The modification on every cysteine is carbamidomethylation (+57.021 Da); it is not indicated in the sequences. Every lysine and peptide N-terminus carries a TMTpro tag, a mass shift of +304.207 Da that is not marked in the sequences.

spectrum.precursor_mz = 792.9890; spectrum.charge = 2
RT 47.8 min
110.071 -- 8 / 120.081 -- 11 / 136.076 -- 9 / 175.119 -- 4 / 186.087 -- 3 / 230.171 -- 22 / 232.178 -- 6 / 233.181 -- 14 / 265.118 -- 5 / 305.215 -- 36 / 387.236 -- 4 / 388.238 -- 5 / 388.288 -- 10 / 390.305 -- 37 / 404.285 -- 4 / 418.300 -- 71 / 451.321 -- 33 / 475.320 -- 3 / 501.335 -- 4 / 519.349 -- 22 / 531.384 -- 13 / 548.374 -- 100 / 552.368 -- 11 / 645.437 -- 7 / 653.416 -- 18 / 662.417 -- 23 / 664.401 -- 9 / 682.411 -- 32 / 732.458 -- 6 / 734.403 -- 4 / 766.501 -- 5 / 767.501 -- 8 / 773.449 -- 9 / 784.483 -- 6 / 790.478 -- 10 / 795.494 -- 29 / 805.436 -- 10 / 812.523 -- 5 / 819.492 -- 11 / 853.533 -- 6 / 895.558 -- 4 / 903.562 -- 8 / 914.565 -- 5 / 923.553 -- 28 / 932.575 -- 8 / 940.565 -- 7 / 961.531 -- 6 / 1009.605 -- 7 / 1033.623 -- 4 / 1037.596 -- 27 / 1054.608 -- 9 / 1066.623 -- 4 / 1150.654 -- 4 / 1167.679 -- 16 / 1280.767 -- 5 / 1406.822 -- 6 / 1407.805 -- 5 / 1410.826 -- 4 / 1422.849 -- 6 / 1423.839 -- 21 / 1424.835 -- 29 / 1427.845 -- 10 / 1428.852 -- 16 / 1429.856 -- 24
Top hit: ITYLQNPK
Reliability: 99%
Modifications: only the fixed ones; Cleavages seen: 7 of 7; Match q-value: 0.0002; Protein: Alpha-(1,6)-fucosyltransferase (FUT8, Q9BYC5); Residues: 195-202; Measured neutral mass: 1583.963 Da; Order not fixed by the main ion series: none
Peak labels: [(548.374, "y2"), (418.300, "b1"), (390.305, "a1"), (305.215, "intact tag"), (451.321, "y1"), (682.411, "b3"), (795.494, "b4"), (923.553, "b5"), (1037.596, "b6"), (662.417, "y3"), (519.349, "b2"), (1167.679, "y7"), (790.478, "y4"), (664.401, "b3-H2O"), (136.076, "immonium Y"), (773.449, "y4-NH3"), (767.501, "a4"), (903.562, "y5"), (1009.605, "a6"), (265.118, "int TY"), (895.558, "a5"), (501.335, "b2-H2O"), (1150.654, "y7-NH3"), (1066.623, "y6")]

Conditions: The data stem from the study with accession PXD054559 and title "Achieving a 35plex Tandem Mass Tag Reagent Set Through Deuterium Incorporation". This one is from Homo sapiens. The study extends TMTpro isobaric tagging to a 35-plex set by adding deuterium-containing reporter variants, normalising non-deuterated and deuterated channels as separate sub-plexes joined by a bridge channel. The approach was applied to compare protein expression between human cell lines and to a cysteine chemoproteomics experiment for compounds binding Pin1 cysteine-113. Experimental condition: material: cells. The protein sample was treated with trypsin for digestion. Method used for fragmentation: HCD.